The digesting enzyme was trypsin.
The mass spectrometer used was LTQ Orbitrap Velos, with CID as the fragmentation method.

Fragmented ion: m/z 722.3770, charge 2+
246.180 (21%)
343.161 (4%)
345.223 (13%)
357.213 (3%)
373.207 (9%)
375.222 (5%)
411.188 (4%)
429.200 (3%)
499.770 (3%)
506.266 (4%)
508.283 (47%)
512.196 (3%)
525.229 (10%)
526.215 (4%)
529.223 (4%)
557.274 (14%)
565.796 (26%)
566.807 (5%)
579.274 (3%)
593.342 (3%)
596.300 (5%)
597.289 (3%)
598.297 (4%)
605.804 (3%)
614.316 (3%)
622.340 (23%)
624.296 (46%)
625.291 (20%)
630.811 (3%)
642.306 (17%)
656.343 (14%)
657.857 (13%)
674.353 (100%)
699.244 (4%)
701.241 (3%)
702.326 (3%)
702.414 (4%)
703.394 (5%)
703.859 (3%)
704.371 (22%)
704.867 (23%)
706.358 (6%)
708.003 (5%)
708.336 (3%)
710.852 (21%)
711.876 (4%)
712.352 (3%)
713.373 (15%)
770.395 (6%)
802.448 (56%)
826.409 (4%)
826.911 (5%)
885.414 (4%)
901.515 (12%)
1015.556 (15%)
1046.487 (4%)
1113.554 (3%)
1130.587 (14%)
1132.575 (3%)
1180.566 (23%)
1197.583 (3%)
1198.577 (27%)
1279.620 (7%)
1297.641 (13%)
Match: Q[Deamidated]AIDNVKPAMEVK
How sure: secure
Elemental formula: C62H106N16O21S; Monoisotopic mass: 1442.7439 Da; Error: -3.1 ppm; Bonds covered: 11 of 12; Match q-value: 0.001; Neutral mass: 1442.739 Da
Fragment ions:
246.180	y2
375.222	y3
506.266	y4
674.353	y6
802.448	y7
901.515	y8
1015.556	y9
508.283	y9^2
1130.587	y10
565.796	y10^2
622.340	y11^2
657.857	y12^2
429.200	b4
642.306	b6
770.395	b7
1198.577	b11
1297.641	b12
357.213	y3-18
656.343	y6-18
499.770	y9-17^2
1113.554	y10-17
411.188	b4-18
525.229	b5-18
526.215	b5-17
624.296	b6-18
1180.566	b11-18
1279.620	b12-18
614.316	a6
713.373	precursor-18^2
343.161	internal IDN